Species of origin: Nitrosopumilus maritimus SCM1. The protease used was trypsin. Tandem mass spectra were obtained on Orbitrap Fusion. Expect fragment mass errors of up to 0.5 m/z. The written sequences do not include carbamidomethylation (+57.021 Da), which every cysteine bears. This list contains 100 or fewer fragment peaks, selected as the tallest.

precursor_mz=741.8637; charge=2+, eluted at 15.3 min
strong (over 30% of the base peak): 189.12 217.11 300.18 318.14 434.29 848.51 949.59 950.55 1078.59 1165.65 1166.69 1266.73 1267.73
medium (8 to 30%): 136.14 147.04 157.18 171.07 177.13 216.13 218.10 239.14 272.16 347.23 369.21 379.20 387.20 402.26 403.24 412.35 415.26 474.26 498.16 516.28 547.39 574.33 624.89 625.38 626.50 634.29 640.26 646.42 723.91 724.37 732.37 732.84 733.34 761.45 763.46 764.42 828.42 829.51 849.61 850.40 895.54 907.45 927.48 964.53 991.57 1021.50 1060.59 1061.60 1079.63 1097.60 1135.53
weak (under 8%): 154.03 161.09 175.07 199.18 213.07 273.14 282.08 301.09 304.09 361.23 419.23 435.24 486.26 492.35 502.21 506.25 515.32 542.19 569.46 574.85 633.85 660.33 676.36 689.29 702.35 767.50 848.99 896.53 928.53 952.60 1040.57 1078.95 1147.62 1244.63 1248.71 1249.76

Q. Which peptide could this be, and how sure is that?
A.
1. SETSETSDVISTVK (confidence 99%)

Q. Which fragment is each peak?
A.
ion	m/z
y1	147.04
a2	189.12
b2-18	199.18
b2	217.11
b3-18	300.18
b3	318.14
y3	347.23
b4-18	387.20
y4	434.29
y4 isotope	435.24
a5	506.25
b5-18	516.28
y5	547.39
y12^2+	633.85
y6	646.42
precursor-18^2+	732.84
y7	761.45
y8	848.51
y9	949.59
y9 isotope	950.55
a10	1021.50
y10-18	1060.59
y10-17	1061.60
y10	1078.59
y11-18	1147.62
y11	1165.65
y11 isotope	1166.69
y12-18	1248.71
y12-18 isotope	1249.76
y12	1266.73
y12 isotope	1267.73

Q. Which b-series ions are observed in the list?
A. b2 and b3.